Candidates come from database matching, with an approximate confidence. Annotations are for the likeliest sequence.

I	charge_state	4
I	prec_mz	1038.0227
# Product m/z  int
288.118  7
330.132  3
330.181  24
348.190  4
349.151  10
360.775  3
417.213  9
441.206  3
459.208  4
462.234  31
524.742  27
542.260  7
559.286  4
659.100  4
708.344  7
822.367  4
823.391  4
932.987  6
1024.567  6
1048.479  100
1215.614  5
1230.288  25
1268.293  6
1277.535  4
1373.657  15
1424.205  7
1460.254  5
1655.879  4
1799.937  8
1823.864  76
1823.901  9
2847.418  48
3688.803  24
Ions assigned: [(330.181, "b3-H2O"), (348.190, "b3"), (349.151, "int. SFN"), (459.208, "int. ITDE"), (462.234, "b4"), (524.742, "y9++"), (542.260, "b5-NH3"), (559.286, "b5"), (708.344, "y6"), (1048.479, "y9"), (1373.657, "y12"), (1424.205, "y26++"), (1823.864, "y17"), (2847.418, "y26")]
Best match: LSFNPITDELTAPDGTKFKLHPPGQAPEVPENGFQNSR - tentative, 60%
Measured neutral mass: 4148.062 Da

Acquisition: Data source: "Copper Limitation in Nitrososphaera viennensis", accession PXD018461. The sample was taken from Nitrososphaera viennensis EN76. Sample conditions: strain: EN76; material: cells; treatment: copper limitation (TETA chelator); time: 13 days; extract: TRIzol protein extract. The peptides result from digestion with trypsin. Analysis was carried out on Q Exactive Plus. The software merged each recognised isotope cluster into one peak at charge 1.